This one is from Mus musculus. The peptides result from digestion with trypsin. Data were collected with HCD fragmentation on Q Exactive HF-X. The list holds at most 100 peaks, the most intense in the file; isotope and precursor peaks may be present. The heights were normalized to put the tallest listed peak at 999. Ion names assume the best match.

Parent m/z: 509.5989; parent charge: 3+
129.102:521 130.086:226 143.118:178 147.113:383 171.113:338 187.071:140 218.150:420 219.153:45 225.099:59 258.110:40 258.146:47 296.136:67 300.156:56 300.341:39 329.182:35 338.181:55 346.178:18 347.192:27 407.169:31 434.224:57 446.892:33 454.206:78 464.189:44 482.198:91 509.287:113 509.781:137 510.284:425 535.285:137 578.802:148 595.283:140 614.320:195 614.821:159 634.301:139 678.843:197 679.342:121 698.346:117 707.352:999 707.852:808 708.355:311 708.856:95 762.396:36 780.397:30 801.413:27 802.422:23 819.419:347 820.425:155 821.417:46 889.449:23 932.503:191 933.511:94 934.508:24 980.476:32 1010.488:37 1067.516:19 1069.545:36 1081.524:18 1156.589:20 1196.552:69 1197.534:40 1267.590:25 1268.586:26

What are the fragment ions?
[(129.102, "y1-H2O"), (130.086, "y1-NH3"), (143.118, "a2"), (147.113, "y1"), (171.113, "b2"), (187.071, "int(GE)"), (218.150, "y2"), (219.153, "y2 isotope"), (225.099, "int(SH)"), (258.110, "int(GEA)"), (258.146, "int(KE)"), (296.136, "int(ASH)"), (300.156, "b3"), (329.182, "y3-H2O"), (338.181, "int(SHL)"), (347.192, "y3"), (434.224, "y4"), (535.285, "y10++"), (578.802, "y11++"), (595.283, "b6"), (614.320, "y12++"), (614.821, "y12++ isotope"), (634.301, "y6"), (678.843, "y13++"), (679.342, "y13++ isotope"), (698.346, "y14-H2O++"), (707.352, "y14++"), (707.852, "y14++ isotope"), (708.355, "y14++ 2nd isotope"), (708.856, "y14++ 3rd isotope"), (762.396, "y7"), (801.413, "y8-H2O"), (802.422, "y8-H2O isotope"), (819.419, "y8"), (820.425, "y8 isotope"), (932.503, "y9"), (933.511, "y9 isotope"), (934.508, "y9 2nd isotope"), (1156.589, "y11")]

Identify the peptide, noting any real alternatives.
* LGEASHLGKEASEAK	high

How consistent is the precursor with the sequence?
Against the calculated m/z of 509.5985, the error is +0.8 ppm.